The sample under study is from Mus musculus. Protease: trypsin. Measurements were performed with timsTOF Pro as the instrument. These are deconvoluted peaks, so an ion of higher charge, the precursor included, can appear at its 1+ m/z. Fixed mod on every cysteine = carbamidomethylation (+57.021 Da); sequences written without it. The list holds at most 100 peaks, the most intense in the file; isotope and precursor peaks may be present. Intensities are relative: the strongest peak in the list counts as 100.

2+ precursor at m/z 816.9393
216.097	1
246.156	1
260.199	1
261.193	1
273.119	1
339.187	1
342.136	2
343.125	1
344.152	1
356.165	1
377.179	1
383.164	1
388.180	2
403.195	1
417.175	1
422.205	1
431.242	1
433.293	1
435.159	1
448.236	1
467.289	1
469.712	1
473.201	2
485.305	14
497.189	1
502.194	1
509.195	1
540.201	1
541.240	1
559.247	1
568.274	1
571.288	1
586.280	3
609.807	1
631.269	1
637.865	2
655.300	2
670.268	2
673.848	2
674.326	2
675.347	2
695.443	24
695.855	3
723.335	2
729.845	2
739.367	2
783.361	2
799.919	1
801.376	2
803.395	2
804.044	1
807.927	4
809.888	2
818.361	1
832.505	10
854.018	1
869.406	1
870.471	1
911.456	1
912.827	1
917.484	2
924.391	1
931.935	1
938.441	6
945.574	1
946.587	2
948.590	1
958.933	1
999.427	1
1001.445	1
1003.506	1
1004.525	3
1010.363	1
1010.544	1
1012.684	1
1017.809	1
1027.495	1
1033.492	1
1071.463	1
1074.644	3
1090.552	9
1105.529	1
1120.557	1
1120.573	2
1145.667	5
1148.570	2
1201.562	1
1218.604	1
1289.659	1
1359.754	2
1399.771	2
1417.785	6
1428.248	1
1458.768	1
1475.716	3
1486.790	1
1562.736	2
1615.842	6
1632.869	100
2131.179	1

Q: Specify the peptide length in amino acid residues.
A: It contains 15 residues.

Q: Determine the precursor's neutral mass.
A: Evaluating 2 × (m/z − 1.00728) gives 1631.864 Da.

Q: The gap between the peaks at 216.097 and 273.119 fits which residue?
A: Difference 57.022, in line with glycine (G) (residue mass 57.021).

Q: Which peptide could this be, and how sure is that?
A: SQGSQAELHPLPQLK - confident, 99%

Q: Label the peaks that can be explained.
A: 216.097 b2, 260.199 y2, 273.119 b3, 342.136 b4-H2O, 343.125 b4-NH3, 469.712 b9²⁺, 485.305 y4, 541.240 b6-H2O, 559.247 b6, 670.268 b7-H2O, 695.443 y6, 783.361 b8-H2O, 801.376 b8, 807.927 precursor-H2O²⁺, 832.505 y7, 938.441 b9, 945.574 y8, 1074.644 y9, 1120.573 a11, 1145.667 y10, 1148.570 b11, 1399.771 y13-H2O, 1417.785 y13, 1458.768 a14, 1486.790 b14, 1632.869 precursor